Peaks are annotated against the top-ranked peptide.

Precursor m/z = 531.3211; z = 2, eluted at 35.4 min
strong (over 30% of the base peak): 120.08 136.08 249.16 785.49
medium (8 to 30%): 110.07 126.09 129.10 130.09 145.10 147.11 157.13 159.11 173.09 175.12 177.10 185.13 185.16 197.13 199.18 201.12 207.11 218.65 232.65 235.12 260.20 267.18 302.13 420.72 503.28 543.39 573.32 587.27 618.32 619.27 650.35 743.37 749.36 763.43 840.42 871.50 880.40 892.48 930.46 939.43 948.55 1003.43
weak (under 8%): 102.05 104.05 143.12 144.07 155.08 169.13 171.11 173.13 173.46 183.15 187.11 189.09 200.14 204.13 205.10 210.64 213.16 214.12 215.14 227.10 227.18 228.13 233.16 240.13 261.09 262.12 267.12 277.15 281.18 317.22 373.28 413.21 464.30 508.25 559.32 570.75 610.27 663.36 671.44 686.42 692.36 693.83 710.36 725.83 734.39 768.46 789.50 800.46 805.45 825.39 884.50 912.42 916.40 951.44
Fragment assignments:
y1 +K	147.11
y2 +L	260.20
y3 +I	373.28
y5 +GL	543.39
y6 +Q	671.44
y7 +N	785.49
y8 +Y	948.55
b2 +LY	277.15
y1-H2O	129.10
y1-NH3	130.09
y7-NH3	768.46
a2	249.16
immonium Y	136.08
Likeliest peptide: LYNQGLILK
Confidence: 0.99
Modifications: none
Precursor mass error: -0.4 ppm
Matched intensity: 22%
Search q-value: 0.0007
Order not shown by the fragments: G5-L6

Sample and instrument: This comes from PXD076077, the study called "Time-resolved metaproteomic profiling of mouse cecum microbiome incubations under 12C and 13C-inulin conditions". Protease for the digest: trypsin. For these measurements the instrument was Orbitrap Fusion and fragmentation was done by HCD.